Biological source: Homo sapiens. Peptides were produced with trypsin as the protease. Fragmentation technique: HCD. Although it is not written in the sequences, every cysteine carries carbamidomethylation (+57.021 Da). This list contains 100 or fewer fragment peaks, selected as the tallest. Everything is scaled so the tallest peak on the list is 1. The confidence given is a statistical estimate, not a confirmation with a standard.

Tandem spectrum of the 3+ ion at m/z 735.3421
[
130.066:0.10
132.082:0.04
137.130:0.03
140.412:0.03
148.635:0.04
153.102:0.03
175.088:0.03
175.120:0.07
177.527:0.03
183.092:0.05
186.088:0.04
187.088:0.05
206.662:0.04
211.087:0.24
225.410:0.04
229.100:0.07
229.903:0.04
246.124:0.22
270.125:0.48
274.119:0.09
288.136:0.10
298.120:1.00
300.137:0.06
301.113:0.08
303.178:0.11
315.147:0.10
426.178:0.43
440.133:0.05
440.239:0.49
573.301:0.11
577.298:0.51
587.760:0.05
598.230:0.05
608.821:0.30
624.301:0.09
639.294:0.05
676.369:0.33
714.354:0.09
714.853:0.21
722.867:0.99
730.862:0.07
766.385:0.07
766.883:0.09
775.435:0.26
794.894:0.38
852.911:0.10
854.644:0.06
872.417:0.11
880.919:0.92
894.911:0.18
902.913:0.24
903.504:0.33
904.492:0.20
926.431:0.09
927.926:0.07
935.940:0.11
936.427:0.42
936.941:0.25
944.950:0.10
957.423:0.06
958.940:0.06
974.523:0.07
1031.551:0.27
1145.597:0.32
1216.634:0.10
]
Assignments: y1 175.120, internal-QG 186.088, internal-PM 229.100, a2 288.136, b2-18 298.120, internal-PMA 300.137, internal-QGD 301.113, y2 303.178, internal-WQ 315.147, b3-18 426.178, y3 440.239, y11^2+ 573.301, y4 577.298, b5-18 598.230, y12^2+ 608.821, y5 676.369, y14-17^2+ 714.354, y14^2+ 722.867, y15^2+ 766.385, y15^2+ isotope 766.883, y6 775.435, y16^2+ 794.894, y18^2+ 880.919, y8 903.504, y19-18^2+ 935.940, y19-17^2+ 936.427, y19^2+ 944.950, y9 974.523, y10 1031.551, y11 1145.597, y12 1216.634
Rank 1: (+42.01)-SWQGDGSPMANGAGAVVHHQR (0.99)
Modified residues: acetylation on the N-terminus | Elemental formula: C92H138N32O30S | Theoretical neutral mass: 2202.9977 Da | Error: +3.1 ppm | Bonds covered: 16 of 20 | Protein match: Epsin-3 (EPN3, Q9H201) | Location: 258-278 | Precursor neutral mass: 2203.004 Da | Stretches of unproven order: S1-W2, G4-D5, P8-M9, G14-A15